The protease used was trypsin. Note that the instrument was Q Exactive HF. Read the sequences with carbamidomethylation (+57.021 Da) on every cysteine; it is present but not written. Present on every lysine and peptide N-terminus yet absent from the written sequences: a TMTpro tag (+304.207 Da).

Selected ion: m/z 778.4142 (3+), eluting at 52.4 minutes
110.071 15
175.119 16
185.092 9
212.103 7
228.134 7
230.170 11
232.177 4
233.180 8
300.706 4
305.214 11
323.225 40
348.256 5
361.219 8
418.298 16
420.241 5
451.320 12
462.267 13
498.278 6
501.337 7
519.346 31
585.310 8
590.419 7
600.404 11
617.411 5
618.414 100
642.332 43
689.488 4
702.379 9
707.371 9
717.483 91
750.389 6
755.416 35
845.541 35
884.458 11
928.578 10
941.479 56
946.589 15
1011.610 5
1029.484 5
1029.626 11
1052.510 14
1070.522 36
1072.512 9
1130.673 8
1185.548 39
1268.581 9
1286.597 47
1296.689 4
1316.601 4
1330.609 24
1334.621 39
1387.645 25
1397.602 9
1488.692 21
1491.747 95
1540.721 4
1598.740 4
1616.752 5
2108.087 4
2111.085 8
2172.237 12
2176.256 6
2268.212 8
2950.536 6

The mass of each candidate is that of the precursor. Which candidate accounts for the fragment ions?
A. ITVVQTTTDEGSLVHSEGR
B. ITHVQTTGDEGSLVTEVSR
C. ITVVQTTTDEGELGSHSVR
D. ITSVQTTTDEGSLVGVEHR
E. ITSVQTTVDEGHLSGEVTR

C; ITVVQTTTDEGELGSHSVR.

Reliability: almost certain, 99%
Matched peaks: 175.119 (y1) | 361.219 (y3) | 498.278 (y4) | 585.310 (y5) | 642.332 (y6) | 755.416 (y7) | 884.458 (y8) | 941.479 (y9) | 1070.522 (y10) | 1185.548 (y11) | 1286.597 (y12) | 1387.645 (y13) | 1488.692 (y14) | 1616.752 (y15) | 418.298 (b1) | 519.346 (b2) | 618.414 (b3) | 717.483 (b4) | 845.541 (b5) | 946.589 (b6) | 1052.510 (y10-H2O) | 1268.581 (y12-H2O) | 1598.740 (y15-H2O) | 501.337 (b2-H2O) | 600.404 (b3-H2O) | 928.578 (b6-H2O) | 1029.626 (b7-H2O) | 1130.673 (b8-H2O) | 590.419 (a3) | 689.488 (a4) | 228.134 (int. VQ) | 110.071 (immonium H) | 305.214 (intact tag)